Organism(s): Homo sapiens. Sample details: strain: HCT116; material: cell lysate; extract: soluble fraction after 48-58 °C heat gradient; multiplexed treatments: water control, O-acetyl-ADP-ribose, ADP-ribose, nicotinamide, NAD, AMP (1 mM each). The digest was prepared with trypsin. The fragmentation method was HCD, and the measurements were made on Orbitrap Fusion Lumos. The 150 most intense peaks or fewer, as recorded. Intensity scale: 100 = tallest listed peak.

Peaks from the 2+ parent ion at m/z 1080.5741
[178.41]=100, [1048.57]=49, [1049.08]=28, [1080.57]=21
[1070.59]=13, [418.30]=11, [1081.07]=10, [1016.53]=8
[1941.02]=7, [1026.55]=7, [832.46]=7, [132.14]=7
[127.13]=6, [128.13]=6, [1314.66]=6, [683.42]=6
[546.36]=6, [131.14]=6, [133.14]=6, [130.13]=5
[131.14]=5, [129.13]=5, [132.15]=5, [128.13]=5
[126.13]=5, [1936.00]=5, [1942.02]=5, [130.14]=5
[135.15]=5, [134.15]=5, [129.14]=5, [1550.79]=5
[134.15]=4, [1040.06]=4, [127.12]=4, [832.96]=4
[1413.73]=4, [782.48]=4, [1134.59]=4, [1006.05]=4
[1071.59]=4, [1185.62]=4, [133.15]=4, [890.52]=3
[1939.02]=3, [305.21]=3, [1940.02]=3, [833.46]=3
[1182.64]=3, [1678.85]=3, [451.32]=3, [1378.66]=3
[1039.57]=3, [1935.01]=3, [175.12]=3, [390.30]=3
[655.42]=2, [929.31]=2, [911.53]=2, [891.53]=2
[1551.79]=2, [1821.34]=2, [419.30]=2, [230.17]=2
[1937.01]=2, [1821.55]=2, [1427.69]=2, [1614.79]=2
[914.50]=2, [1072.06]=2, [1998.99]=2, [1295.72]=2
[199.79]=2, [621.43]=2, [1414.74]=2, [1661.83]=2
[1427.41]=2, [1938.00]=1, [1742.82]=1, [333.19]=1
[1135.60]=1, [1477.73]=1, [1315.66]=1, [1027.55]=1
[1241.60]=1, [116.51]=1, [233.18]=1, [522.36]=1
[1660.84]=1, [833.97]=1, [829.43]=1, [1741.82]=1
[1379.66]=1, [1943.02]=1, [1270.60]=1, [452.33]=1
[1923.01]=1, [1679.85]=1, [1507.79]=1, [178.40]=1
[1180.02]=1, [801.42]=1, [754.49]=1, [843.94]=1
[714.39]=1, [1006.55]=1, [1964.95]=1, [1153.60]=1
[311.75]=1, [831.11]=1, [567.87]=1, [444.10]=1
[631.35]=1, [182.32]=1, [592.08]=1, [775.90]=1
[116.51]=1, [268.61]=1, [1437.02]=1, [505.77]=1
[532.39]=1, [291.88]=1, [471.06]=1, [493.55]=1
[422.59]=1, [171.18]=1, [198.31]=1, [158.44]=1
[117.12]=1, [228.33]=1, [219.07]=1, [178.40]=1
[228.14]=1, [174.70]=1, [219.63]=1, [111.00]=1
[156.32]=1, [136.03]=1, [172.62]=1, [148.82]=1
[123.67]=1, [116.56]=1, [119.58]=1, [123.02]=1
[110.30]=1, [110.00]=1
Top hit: (+304.21)-LQHVEDGVLSM(+15.99)QVASAR
Probability correct: 0.99
Runners-up: none in contention
PTMs: a TMTpro tag on the N-terminus and oxidation on M11
Calculated mass: 2159.1329 Da
Error: +0.3 ppm
Intensity explained: 57%
Bonds covered: 12 of 16
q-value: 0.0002
Protein's organism: Homo sapiens
Marked peaks: 175.12 y1, 333.19 y3, 631.35 y6, 1134.59 y11, 1378.66 y13, 1477.73 y14, 1614.79 y15, 418.30 b1, 546.36 b2, 683.42 b3, 782.48 b4, 911.53 b5, 1026.55 b6, 1182.64 b8, 1295.72 b9, 829.43 b12(2+), 714.39 y7-CH4SO, 801.42 y8-CH4SO, 1070.59 y11-CH4SO, 1185.62 y12-CH4SO, 1314.66 y13-CH4SO, 1413.73 y14-CH4SO, 1550.79 y15-CH4SO, 1678.85 y16-CH4SO, 390.30 a1, 655.42 a3, 754.49 a4, 1048.57 precursor-CH4SO(2+), 1072.06 precursor-NH3(2+), 1080.57 precursor(2+), 305.21 intact tag, 126.13 tag reporter, 127.12 tag reporter, 127.13 tag reporter, 128.13 tag reporter, 128.13 tag reporter, 129.13 tag reporter, 129.14 tag reporter, 130.13 tag reporter, 130.14 tag reporter, 131.14 tag reporter, 131.14 tag reporter, 132.14 tag reporter, 132.15 tag reporter, 133.14 tag reporter, 133.15 tag reporter, 134.15 tag reporter, 134.15 tag reporter, 135.15 tag reporter, 419.30 b1 M+1, 1027.55 b6 M+1, 1049.08 precursor-CH4SO(2+) M+1, 1071.59 y11-CH4SO M+1, 1081.07 precursor(2+) M+1, 1135.60 y11 M+1, 1315.66 y13-CH4SO M+1, 1379.66 y13 M+1, 1414.74 y14-CH4SO M+1, 1551.79 y15-CH4SO M+1, 1679.85 y16-CH4SO M+1